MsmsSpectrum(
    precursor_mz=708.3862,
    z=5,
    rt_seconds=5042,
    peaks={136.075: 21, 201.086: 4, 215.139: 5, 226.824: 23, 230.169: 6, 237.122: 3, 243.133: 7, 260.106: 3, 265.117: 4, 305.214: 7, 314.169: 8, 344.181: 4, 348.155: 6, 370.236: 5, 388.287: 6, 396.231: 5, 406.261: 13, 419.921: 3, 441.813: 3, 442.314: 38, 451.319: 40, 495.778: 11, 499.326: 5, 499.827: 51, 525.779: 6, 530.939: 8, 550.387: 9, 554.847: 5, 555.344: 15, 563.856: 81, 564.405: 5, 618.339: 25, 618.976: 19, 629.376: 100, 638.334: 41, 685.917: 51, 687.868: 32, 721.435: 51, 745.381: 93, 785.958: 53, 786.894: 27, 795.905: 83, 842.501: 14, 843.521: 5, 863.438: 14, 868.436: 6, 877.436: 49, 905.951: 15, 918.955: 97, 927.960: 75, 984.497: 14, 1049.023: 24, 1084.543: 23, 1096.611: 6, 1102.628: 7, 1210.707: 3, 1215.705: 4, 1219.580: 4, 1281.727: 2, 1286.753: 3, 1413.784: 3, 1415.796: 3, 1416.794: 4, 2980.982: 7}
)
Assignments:
y(1): 451.319
y(2)^2: 442.314
y(3)^2: 499.827
y(4)^2: 563.856
y(5)^2: 629.376
y(5)^3: 419.921
y(6)^2: 685.917
y(7)^2: 721.435
y(8)^2: 785.958
y(9)^2: 842.501
b(1): 406.261
b(3): 618.339
b(6)^2: 525.779
b(9)^2: 638.334
b(10)^2: 687.868
b(11)^2: 745.381
b(12)^2: 795.905
b(13)^2: 877.436
b(14)^2: 927.960
b(15)^2: 984.497
b(16)^2: 1049.023
b(17)^2: 1084.543
y(4)-18^2: 554.847
y(4)-17^2: 555.344
b(12)-18^2: 786.894
b(13)-18^2: 868.436
b(14)-18^2: 918.955
internal EA: 201.086
internal TI: 215.139
internal TY-28: 237.122
internal IE: 243.133
internal MQ: 260.106
internal TY: 265.117
internal IEA: 314.169
internal TIE: 344.181
imm. Y: 136.075
whole tag: 305.214
What it could be:
1) (tmtpro)-TPDERFPGAVDTYTIEALMQDK(tmtpro)K(tmtpro), very strong, 99%
Modifications: a TMTpro tag on the N-terminus, a TMTpro tag on K22 and a TMTpro tag on K23 | Matched intensity: 86% | Bonds covered: 17 of 22 | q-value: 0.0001 | Organism: Bdellovibrio bacteriovorus | Observed mass: 3536.895 Da | Stretches of unproven order: P2-D3, E4-F6, P7-A9

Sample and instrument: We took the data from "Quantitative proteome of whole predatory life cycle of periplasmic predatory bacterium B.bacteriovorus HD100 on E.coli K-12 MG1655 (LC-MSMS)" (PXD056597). This sample is of Bdellovibrio bacteriovorus HD100 origin. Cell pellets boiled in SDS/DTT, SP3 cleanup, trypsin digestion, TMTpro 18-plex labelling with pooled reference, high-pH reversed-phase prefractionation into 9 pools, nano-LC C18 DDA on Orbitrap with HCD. Recorded for this sample: strain: HD100 and K-12 MG1655; material: cell pellet; genotype: wild type; medium: Ca/HEPES buffer. The enzyme used for digestion was trypsin. Tandem mass spectra were obtained on Orbitrap Fusion Lumos.